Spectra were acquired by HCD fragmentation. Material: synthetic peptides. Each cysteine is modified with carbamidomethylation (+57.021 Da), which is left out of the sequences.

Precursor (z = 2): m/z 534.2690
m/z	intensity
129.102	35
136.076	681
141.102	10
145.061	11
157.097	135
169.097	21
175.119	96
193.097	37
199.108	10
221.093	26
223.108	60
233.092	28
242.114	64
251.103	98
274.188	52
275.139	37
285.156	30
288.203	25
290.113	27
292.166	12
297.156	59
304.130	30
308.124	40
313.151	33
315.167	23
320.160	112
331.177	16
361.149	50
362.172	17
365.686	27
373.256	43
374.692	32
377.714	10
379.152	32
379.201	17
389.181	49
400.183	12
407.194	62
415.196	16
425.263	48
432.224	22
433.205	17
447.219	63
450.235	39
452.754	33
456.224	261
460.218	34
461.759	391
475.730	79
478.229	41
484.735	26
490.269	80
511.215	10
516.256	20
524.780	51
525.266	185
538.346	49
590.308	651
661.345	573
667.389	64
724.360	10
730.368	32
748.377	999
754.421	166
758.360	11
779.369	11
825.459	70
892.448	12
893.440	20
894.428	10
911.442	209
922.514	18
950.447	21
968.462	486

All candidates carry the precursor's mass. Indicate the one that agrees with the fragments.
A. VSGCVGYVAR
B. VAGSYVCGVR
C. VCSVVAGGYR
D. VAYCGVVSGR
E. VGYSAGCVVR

Option E, VGYSAGCVVR. The number of matched b and y ions is 3 for A, 7 for B, 4 for C, 3 for D and 16 for E.

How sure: 99%
Explained peaks:
- 129.102: a(2)
- 136.076: Imm-Y
- 157.097: b(2)
- 175.119: y(1)
- 193.097: internal GY-CO
- 221.093: internal GY
- 223.108: internal YS-CO
- 233.092: internal YS-H2O
- 251.103: internal YS
- 274.188: y(2)
- 290.113: internal GYS-H2O
- 292.166: a(3)
- 308.124: internal GYS
- 320.160: b(3)
- 331.177: y(6)^2
- 365.686: y(7)-H2O^2
- 373.256: y(3)
- 374.692: y(7)^2
- 379.201: a(4)
- 389.181: b(4)-H2O
- 407.194: b(4)
- 447.219: y(8)-H2O^2
- 450.235: a(5)
- 456.224: y(8)^2
- 460.218: b(5)-H2O
- 475.730: y(9)-H2O^2
- 478.229: b(5)
- 484.735: y(9)^2
- 516.256: y(4)-NH3
- 525.266: precursor-H2O^2
- 590.308: y(5)
- 661.345: y(6)
- 730.368: y(7)-H2O
- 748.377: y(7)
- 911.442: y(8)
- 950.447: y(9)-H2O
- 968.462: y(9)
Apparently also in the isolation window: SGPASELHIR [z=2] - b(2) 145.061, b(3) 242.114, y(2) 288.203, b(4) 313.151, b(5) 400.183, y(3) 425.263, y(4) 538.346, y(5) 667.389, y(6) 754.421, b(8) 779.369, y(7) 825.459, b(9) 892.448, y(8) 922.514